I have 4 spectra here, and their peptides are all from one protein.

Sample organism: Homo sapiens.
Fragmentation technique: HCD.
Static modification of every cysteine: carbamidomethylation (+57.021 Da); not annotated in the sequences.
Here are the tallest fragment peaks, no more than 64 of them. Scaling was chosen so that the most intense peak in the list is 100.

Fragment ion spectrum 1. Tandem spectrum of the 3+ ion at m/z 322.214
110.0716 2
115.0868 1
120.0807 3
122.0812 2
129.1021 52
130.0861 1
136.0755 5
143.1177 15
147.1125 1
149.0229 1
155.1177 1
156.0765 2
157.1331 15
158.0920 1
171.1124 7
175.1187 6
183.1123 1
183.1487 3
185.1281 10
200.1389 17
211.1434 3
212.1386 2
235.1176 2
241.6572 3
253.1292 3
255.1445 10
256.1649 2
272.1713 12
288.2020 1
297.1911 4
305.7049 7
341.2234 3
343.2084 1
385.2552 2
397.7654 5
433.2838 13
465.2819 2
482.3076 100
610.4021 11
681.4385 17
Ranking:
1) VALAKPLPR, probability 0.99
Marked peaks:
  143.1177 a2
  157.1331 internal AL-CO
  158.0920 y1-NH3
  171.1124 b2
  175.1187 y1
  183.1487 internal PL-CO
  185.1281 internal AL
  200.1389 internal AK
  211.1434 internal PL
  241.6572 y4++
  255.1445 y2-NH3
  256.1649 internal ALA
  272.1713 y2
  297.1911 y5-NH3++
  305.7049 y5++
  341.2234 y6++
  385.2552 y3
  397.7654 y7++
  433.2838 y8++
  465.2819 y4-NH3
  482.3076 y4
  610.4021 y5
  681.4385 y6

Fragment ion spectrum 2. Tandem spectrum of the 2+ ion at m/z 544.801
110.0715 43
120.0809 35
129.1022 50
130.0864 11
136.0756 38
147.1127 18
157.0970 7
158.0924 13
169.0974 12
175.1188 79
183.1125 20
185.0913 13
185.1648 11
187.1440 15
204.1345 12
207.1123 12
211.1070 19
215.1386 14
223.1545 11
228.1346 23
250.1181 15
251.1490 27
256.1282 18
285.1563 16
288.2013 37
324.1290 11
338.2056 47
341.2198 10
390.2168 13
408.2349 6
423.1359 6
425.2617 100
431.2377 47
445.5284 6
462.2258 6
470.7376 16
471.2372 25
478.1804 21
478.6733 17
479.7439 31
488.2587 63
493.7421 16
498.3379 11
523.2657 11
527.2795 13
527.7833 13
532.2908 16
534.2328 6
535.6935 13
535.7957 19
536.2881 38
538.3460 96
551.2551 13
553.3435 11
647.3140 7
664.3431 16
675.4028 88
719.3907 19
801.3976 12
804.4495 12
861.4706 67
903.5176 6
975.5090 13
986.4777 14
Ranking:
1) LNGEHLHIR, probability 0.99
Marked peaks:
  110.0715 imm. H
  158.0924 y1-NH3
  175.1188 y1
  211.1070 b2-NH3
  223.1545 internal HL-CO
  228.1346 b2
  251.1490 internal HL
  285.1563 b3
  288.2013 y2
  324.1290 internal GEH
  338.2056 y5++
  408.2349 y3-NH3
  425.2617 y3
  431.2377 y7++
  479.7439 y8-NH3++
  488.2587 y8++
  523.2657 a5
  534.2328 b5-NH3
  535.7957 p-H2O++
  536.2881 p-NH3++
  538.3460 y4
  551.2551 b5
  647.3140 b6-NH3
  664.3431 b6
  675.4028 y5
  801.3976 b7
  804.4495 y6
  861.4706 y7
  975.5090 y8

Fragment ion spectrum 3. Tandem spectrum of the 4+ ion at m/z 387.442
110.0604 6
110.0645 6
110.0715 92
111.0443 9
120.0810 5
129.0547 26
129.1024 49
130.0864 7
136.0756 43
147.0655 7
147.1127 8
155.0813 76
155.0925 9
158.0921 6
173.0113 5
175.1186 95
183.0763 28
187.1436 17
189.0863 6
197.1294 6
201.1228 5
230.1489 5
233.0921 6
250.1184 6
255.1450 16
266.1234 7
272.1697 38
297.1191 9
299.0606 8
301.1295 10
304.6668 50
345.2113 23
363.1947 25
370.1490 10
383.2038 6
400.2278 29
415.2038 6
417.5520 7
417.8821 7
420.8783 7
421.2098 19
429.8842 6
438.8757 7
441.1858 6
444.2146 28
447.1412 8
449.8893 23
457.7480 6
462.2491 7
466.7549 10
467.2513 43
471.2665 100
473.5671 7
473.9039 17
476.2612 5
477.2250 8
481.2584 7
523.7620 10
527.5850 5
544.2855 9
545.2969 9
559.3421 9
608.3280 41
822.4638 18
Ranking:
1) (pyro)-QANYHQTLHAQPR, probability 0.99
Marked peaks:
  110.0715 imm. H
  136.0756 imm. Y
  155.0813 a2
  158.0921 y1-NH3
  175.1186 y1
  183.0763 b2
  255.1450 y2-NH3
  266.1234 internal HQ
  272.1697 y2
  297.1191 b3
  301.1295 internal YH
  304.6668 y5++
  363.1947 y9+++
  383.2038 y3-NH3
  400.2278 y3
  417.5520 y10+++
  466.7549 y8-H2O++
  467.2513 y8-NH3++
  471.2665 y4
  544.2855 y9++
  608.3280 y5
  822.4638 y7

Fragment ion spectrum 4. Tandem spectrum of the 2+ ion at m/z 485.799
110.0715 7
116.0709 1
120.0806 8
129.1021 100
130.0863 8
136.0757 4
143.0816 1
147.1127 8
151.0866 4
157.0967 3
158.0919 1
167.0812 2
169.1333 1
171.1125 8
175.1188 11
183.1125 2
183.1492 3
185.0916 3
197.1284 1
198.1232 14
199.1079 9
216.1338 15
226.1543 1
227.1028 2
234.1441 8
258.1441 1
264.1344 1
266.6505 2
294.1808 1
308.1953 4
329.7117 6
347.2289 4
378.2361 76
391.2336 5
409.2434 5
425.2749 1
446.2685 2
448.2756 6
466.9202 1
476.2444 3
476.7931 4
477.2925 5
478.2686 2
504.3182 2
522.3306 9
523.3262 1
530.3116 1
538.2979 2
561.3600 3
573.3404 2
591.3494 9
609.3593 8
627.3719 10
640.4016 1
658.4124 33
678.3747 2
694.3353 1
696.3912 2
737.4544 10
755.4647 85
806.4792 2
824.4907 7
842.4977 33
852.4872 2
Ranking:
1) KSPPLTLSK, probability 0.99
Marked peaks:
  129.1021 y1-H2O
  130.0863 y1-NH3
  147.1127 y1
  157.0967 internal SP-CO
  167.0812 internal SP-H2O
  185.0916 internal SP
  198.1232 b2-H2O
  199.1079 b2-NH3
  216.1338 b2
  234.1441 y2
  308.1953 internal PPL
  329.7117 y6++
  347.2289 y3
  378.2361 y7++
  409.2434 internal PPLT
  425.2749 internal PLTL
  448.2756 y4
  476.7931 p-H2O++
  477.2925 p-H2O++ iso1
  522.3306 internal PPLTL
  523.3262 b5
  561.3600 y5
  609.3593 internal PPLTLS
  640.4016 y6-H2O
  658.4124 y6
  737.4544 b7
  755.4647 y7
  806.4792 b8-H2O
  824.4907 b8
  842.4977 y8

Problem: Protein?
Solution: Mitogen-activated protein kinase kinase kinase 14 (MAP3K14, Q99558).

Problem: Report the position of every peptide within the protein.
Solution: VALAKPLPR (159-167), QANYHQTLHAQPR (679-691), KSPPLTLSK (726-734), LNGEHLHIR (868-876).

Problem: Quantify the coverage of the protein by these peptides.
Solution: Coverage 4% (40/947 residues).